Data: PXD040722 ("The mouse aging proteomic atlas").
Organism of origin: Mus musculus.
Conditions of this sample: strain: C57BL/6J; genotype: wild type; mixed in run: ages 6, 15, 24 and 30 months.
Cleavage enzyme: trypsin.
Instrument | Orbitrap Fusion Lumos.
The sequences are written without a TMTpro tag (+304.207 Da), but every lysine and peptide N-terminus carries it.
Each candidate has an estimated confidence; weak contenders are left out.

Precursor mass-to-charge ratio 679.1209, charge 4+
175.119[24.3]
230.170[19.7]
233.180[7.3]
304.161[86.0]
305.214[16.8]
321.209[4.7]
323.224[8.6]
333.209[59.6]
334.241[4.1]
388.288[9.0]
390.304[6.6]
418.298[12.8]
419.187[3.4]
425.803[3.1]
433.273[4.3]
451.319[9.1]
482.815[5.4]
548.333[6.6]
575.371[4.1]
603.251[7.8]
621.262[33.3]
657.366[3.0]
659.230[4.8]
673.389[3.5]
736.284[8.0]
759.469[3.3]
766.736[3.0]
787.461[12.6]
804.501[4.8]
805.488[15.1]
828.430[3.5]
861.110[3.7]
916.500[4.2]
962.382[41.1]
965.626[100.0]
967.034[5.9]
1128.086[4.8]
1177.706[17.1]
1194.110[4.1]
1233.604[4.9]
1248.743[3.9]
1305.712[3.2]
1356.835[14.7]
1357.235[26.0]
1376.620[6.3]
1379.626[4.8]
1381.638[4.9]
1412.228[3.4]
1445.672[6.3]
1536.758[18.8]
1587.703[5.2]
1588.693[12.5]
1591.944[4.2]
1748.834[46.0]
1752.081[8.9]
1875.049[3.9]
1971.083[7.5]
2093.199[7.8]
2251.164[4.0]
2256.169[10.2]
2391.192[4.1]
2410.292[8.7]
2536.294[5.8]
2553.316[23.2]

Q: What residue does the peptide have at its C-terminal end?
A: Arginine, symbol R.

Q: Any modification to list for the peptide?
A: Yes, modified as follows: oxidation on W12.

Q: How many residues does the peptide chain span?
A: 15 residues long.

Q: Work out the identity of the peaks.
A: y1 = 175.119, y2 = 304.161, intact tag = 305.214, a1 = 390.304, b1 = 418.298, y3 = 419.187, b2++ = 425.803, int KD = 548.333, y4-H2O = 603.251, y4 = 621.262, int PEDW(+15.99)D = 659.230, y5 = 736.284, int PDAAK = 787.461, y7 = 962.382, b3 = 965.626, b5 = 1177.706, b6 = 1248.743, precursor++ = 1357.235, y10 = 1536.758, y12 = 1748.834, b8 = 1752.081, b11 = 2093.199, b13 = 2410.292

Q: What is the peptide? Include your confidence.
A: IKDPDAAKPEDW(+15.99)DER
Confidence: probable
Close rivals: n/a

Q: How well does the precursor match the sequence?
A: theoretical_mz=679.1208; error=+0.2 ppm.